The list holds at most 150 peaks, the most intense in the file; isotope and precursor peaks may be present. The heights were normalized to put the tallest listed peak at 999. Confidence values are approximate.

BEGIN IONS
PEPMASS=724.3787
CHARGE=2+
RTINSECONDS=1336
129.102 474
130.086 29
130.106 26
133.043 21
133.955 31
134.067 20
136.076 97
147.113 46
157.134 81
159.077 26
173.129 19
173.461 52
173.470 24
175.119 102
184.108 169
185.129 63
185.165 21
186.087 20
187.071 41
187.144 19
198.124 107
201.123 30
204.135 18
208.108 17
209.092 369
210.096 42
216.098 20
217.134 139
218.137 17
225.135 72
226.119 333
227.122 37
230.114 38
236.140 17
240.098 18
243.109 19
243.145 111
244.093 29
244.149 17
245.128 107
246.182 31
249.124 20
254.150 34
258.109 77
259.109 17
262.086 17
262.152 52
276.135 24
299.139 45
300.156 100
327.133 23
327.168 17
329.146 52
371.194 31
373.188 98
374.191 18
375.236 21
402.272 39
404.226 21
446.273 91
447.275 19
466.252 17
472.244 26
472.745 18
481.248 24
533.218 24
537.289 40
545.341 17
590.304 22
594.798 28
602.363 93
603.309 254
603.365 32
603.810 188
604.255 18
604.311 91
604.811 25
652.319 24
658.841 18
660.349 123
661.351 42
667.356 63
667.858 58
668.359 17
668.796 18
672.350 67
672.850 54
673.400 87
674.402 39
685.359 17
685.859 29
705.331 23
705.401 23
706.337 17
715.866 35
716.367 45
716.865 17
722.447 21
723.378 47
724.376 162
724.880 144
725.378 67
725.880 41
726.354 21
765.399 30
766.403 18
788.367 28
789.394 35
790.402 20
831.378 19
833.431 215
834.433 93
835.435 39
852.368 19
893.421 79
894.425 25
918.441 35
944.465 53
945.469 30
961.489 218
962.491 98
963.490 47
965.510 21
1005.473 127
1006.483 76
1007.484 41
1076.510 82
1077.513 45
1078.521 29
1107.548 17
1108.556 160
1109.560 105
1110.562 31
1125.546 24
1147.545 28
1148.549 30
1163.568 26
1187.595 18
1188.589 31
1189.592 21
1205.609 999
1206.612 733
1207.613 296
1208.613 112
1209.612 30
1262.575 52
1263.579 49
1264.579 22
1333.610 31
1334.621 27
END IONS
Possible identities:
* NKPFQC[Carbamidomethyl]AGVALSR | 0.99
PTMs: carbamidomethylation on C6 | Bond coverage: 12 of 12 | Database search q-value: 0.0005 | Measured neutral mass: 1446.743 Da
Peaks accounted for: 133.043: immonium C(cam); 157.134: int AL-CO; 173.129: int LS-CO; 175.119: y1; 185.129: int AL; 201.123: int LS; 217.134: int PF-CO; 218.137: int PF-CO iso1; 225.135: b2-H2O; 226.119: b2-NH3; 227.122: b2-NH3 iso1; 243.145: b2; 244.149: b2 iso1; 245.128: int PF; 262.152: y2; 276.135: int FQ; 373.188: int PFQ; 374.191: int PFQ iso1; 375.236: y3; 446.273: y4; 447.275: y4 iso1; 472.244: y9-H2O++; 472.745: y9-H2O++ iso1; 481.248: y9++; 533.218: int PFQC[Carbamidomethyl]; 545.341: y5; 594.798: y11-NH3++; 602.363: y6; 603.309: y11++; 603.365: y6 iso1; 603.810: y11++ iso1; 604.255: int PFQC[Carbamidomethyl]A; 604.311: y11++ iso2; 604.811: y11++ iso3; 658.841: y12-NH3++; 667.356: y12++; 667.858: y12++ iso1; 668.359: y12++ iso2; 673.400: y7; 674.402: y7 iso1; 715.866: precursor-NH3++; 716.367: precursor-NH3++ iso1; 716.865: precursor-NH3++ iso2; 724.376: precursor++; 724.880: precursor++ iso1; 725.378: precursor++ iso2; 725.880: precursor++ iso3; 833.431: y8; 834.433: y8 iso1; 835.435: y8 iso2; 944.465: y9-NH3; 945.469: y9-NH3 iso1; 961.489: y9; 962.491: y9 iso1; 963.490: y9 iso2; 1108.556: y10; 1109.560: y10 iso1; 1110.562: y10 iso2; 1187.595: y11-H2O; 1188.589: y11-NH3; 1189.592: y11-NH3 iso1; 1205.609: y11; 1206.612: y11 iso1; 1207.613: y11 iso2; 1208.613: y11 iso3

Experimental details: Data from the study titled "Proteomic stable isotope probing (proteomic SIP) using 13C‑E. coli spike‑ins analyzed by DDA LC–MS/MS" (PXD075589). Recorded for this sample: organism: mouse gut microbiome with Escherichia coli spike-in; material: feces peptides spiked with E. coli peptides; treatment: 13C-labeled E. coli peptide spike-in; dose: 2 atom% 13C. The enzyme used for digestion was trypsin. Acquisition details: instrument Orbitrap Fusion, fragmentation HCD.